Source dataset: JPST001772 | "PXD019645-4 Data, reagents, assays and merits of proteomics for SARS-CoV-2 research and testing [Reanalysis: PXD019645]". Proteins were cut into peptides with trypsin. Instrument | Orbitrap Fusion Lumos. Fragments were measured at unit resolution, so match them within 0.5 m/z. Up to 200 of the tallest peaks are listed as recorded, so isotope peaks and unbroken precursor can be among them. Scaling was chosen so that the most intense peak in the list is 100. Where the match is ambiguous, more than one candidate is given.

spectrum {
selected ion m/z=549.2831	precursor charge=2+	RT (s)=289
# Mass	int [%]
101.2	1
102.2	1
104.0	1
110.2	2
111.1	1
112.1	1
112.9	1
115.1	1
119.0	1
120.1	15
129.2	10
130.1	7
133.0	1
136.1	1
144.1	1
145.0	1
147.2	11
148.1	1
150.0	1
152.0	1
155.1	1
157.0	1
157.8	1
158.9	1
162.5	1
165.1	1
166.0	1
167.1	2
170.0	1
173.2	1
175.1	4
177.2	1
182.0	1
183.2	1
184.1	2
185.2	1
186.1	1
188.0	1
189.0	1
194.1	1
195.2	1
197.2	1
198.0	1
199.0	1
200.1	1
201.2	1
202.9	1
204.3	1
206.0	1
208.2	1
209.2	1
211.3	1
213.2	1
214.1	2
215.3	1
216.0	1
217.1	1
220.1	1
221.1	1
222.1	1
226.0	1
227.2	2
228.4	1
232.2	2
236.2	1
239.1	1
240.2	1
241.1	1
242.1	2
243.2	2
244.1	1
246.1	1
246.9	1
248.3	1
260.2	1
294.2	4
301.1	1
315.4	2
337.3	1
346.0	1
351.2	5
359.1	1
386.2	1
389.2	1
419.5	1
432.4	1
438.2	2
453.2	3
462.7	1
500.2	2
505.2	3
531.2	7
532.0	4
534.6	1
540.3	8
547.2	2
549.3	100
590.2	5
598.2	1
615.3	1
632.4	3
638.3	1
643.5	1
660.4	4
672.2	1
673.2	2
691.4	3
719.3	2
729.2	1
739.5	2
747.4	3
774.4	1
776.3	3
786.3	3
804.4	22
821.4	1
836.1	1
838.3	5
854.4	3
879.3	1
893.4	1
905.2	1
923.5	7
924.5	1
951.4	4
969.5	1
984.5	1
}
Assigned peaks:
- 147.2: y1 +K
- 294.2: y2 +F
- 351.2: y3 +G
- 438.2: y4 +S
- 638.3: y6 +SL
- 739.5: y7 +T
- 854.4: y8 +D
- 547.2: b5
- 660.4: b6 +L
- 747.4: b7 +S
- 804.4: b8 +G
- 951.4: b9 +F
- 129.2: y1-H2O
- 227.2: b2-NH3
- 540.3: precursor-H2O^2+
- 120.1: imm F
Best hit: SRDTSLSGFK (confident, 99%)
Modifications: none; Molecular formula: C46H76N14O17; Calculated monoisotopic mass: 1096.5513 Da; Mass error: +0.3 ppm; Observed mass: 1096.552 Da; Order not shown by the fragments: S1-R2